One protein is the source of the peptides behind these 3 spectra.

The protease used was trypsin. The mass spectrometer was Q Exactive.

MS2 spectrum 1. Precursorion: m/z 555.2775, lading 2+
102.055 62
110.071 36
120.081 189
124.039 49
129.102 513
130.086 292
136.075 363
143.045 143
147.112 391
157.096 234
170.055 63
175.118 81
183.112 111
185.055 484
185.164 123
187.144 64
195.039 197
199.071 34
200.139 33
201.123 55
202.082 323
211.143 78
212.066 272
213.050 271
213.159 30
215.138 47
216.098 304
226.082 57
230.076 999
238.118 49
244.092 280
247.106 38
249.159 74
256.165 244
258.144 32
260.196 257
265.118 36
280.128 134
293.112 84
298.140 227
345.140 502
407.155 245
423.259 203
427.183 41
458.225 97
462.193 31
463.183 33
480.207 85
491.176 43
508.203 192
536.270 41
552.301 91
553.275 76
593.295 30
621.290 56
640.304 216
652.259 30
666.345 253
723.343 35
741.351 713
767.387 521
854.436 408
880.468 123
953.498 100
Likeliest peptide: DNITNEYIK
Chance of being right: 0.99
Peaks accounted for:
102.055 62 (E immonium)
110.071 36 (?)
120.081 189 (?)
124.039 49 (?)
129.102 513 (y1-H2O)
130.086 292 (y1-NH3)
136.075 363 (Y immonium)
143.045 143 (?)
147.112 391 (y1)
157.096 234 (?)
170.055 63 (?)
175.118 81 (?)
183.112 111 (?)
185.055 484 (?)
185.164 123 (?)
187.144 64 (?)
195.039 197 (?)
199.071 34 (?)
200.139 33 (?)
201.123 55 (?)
202.082 323 (a2)
211.143 78 (?)
212.066 272 (b2-H2O)
213.050 271 (b2-NH3)
213.159 30 (?)
215.138 47 (?)
216.098 304 (?)
226.082 57 (?)
230.076 999 (b2)
238.118 49 (?)
244.092 280 (?)
247.106 38 (?)
249.159 74 (?)
256.165 244 (?)
258.144 32 (?)
260.196 257 (y2)
265.118 36 (?)
280.128 134 (?)
293.112 84 (?)
298.140 227 (?)
345.140 502 (internal-TNE)
407.155 245 (internal-NEY)
423.259 203 (y3)
427.183 41 (b4-NH3)
458.225 97 (internal-ITNE)
462.193 31 (?)
463.183 33 (?)
480.207 85 (?)
491.176 43 (?)
508.203 192 (internal-TNEY)
536.270 41 (?)
552.301 91 (y4)
553.275 76 (?)
593.295 30 (?)
621.290 56 (?)
640.304 216 (?)
652.259 30 (?)
666.345 253 (y5)
723.343 35 (?)
741.351 713 (?)
767.387 521 (y6)
854.436 408 (?)
880.468 123 (y7)
953.498 100 (?)
Further peaks fit a co-eluting peptide: GVVITSSGFSR (2+), giving b2 157.096, y1 175.118, b3 256.165, y5 553.275, y6 640.304, y7 741.351, y8 854.436, y9 953.498

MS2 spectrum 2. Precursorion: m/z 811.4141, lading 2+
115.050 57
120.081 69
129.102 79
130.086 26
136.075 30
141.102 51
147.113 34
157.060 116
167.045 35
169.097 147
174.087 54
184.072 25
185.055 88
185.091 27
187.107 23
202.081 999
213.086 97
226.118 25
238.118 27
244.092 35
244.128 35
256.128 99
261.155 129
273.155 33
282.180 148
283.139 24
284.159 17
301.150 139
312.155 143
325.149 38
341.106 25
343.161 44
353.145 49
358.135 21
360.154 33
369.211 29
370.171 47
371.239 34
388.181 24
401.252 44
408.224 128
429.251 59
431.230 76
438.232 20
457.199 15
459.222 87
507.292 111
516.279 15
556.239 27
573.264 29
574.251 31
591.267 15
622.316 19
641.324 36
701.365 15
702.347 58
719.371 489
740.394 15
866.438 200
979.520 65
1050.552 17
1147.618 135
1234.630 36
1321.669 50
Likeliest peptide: SNVSSPALFPDVFNK
Chance of being right: 0.99
Peaks accounted for:
115.050 57 (?)
120.081 69 (F immonium)
129.102 79 (y1-H2O)
130.086 26 (y1-NH3)
136.075 30 (?)
141.102 51 (internal-PA-CO)
147.113 34 (y1)
157.060 116 (?)
167.045 35 (?)
169.097 147 (internal-PA)
174.087 54 (a2)
184.072 25 (b2-H2O)
185.055 88 (b2-NH3)
185.091 27 (internal-SP)
187.107 23 (internal-VS)
202.081 999 (b2)
213.086 97 (internal-PD)
226.118 25 (?)
238.118 27 (internal-SPA-H2O)
244.092 35 (?)
244.128 35 (y2-NH3)
256.128 99 (internal-SPA)
261.155 129 (y2)
273.155 33 (a3)
282.180 148 (internal-PAL)
283.139 24 (b3-H2O)
284.159 17 (?)
301.150 139 (b3)
312.155 143 (internal-PDV)
325.149 38 (?)
341.106 25 (?)
343.161 44 (internal-SSPA)
353.145 49 (?)
358.135 21 (?)
360.154 33 (internal-FPD)
369.211 29 (internal-SPAL)
370.171 47 (b4-H2O)
371.239 34 (?)
388.181 24 (b4)
401.252 44 (?)
408.224 128 (y3)
429.251 59 (internal-PALF)
431.230 76 (?)
438.232 20 (?)
457.199 15 (b5-H2O)
459.222 87 (internal-FPDV)
507.292 111 (y4)
516.279 15 (?)
556.239 27 (?)
573.264 29 (internal-PDVFN)
574.251 31 (?)
591.267 15 (?)
622.316 19 (y5)
641.324 36 (internal-PALFPD)
701.365 15 (y6-H2O)
702.347 58 (y6-NH3)
719.371 489 (y6)
740.394 15 (?)
866.438 200 (y7)
979.520 65 (y8)
1050.552 17 (y9)
1147.618 135 (y10)
1234.630 36 (y11)
1321.669 50 (y12)

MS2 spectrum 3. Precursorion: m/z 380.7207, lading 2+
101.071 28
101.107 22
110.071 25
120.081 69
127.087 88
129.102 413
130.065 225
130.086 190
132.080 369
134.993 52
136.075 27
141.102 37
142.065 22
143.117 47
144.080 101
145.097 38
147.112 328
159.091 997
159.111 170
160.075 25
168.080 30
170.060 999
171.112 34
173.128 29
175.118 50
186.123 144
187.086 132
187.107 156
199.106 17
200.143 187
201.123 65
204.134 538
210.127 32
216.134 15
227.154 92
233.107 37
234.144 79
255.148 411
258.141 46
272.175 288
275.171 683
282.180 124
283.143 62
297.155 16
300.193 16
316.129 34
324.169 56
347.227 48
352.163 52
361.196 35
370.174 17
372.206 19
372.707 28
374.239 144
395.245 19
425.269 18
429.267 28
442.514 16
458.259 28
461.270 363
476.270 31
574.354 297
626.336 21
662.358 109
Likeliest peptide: WLSVAGK
Chance of being right: 0.99
Peaks accounted for:
101.071 28 (?)
101.107 22 (K immonium)
110.071 25 (?)
120.081 69 (?)
127.087 88 (?)
129.102 413 (y1-H2O)
130.065 225 (?)
130.086 190 (y1-NH3)
132.080 369 (?)
134.993 52 (?)
136.075 27 (?)
141.102 37 (?)
142.065 22 (?)
143.117 47 (internal-VA-CO)
144.080 101 (?)
145.097 38 (?)
147.112 328 (y1)
159.091 997 (W immonium)
159.111 170 (?)
160.075 25 (?)
168.080 30 (?)
170.060 999 (?)
171.112 34 (internal-VA)
173.128 29 (internal-LS-CO)
175.118 50 (?)
186.123 144 (y2-H2O)
187.086 132 (?)
187.107 156 (y2-NH3)
199.106 17 (?)
200.143 187 (?)
201.123 65 (internal-LS)
204.134 538 (y2)
210.127 32 (?)
216.134 15 (?)
227.154 92 (?)
233.107 37 (?)
234.144 79 (?)
255.148 411 (?)
258.141 46 (y3-NH3)
272.175 288 (a2)
275.171 683 (y3)
282.180 124 (internal-LSV-H2O)
283.143 62 (?)
297.155 16 (?)
300.193 16 (internal-LSV)
316.129 34 (?)
324.169 56 (?)
347.227 48 (?)
352.163 52 (?)
361.196 35 (?)
370.174 17 (?)
372.206 19 (precursor-NH3²⁺)
372.707 28 (?)
374.239 144 (y4)
395.245 19 (?)
425.269 18 (?)
429.267 28 (?)
442.514 16 (?)
458.259 28 (?)
461.270 363 (y5)
476.270 31 (?)
574.354 297 (y6)
626.336 21 (?)
662.358 109 (?)

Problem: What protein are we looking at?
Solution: BIG2 domain-containing protein (HMPREF9195_00010, A0AA87TFW0, Treponema medium).

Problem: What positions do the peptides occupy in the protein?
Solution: WLSVAGK (425-431), DNITNEYIK (462-470), SNVSSPALFPDVFNK (651-665).

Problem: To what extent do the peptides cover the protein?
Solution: Covered: 31 of 805 residues = 4%.